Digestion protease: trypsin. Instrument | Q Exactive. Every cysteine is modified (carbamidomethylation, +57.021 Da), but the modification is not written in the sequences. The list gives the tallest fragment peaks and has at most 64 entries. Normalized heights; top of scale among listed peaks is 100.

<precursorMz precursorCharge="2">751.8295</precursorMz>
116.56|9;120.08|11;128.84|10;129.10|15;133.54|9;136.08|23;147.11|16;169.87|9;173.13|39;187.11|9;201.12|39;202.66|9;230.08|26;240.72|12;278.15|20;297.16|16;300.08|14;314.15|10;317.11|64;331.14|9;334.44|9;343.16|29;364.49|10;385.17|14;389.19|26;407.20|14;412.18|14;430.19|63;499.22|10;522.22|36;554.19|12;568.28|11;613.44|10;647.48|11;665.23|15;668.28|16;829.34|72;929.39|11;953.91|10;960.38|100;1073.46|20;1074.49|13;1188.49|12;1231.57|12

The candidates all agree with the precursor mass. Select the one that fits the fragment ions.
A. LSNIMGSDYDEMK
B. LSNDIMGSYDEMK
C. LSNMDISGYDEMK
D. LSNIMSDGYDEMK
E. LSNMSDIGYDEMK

B, namely LSNDIMGSYDEMK. Ion matches (b and y): 6 for A, 10 for B, 7 for C, 6 for D and 6 for E.

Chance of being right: 99%
Marked peaks:
| m/z | ion |
|---|---|
| 147.11 | y(1) +K |
| 278.15 | y(2) +M |
| 407.20 | y(3) +E |
| 522.22 | y(4) +D |
| 829.34 | y(7) +GSY |
| 960.38 | y(8) +M |
| 1073.46 | y(9) +I |
| 1188.49 | y(10) +D |
| 201.12 | b(2) +LS |
| 430.19 | b(4) +ND |
| 129.10 | y(1)-H2O |
| 389.19 | y(3)-H2O |
| 297.16 | b(3)-H2O |
| 412.18 | b(4)-H2O |
| 173.13 | a(2) |
| 230.08 | int(ND) |
| 317.11 | int(SND) |
| 343.16 | int(NDI) |
| 136.08 | Imm-Y |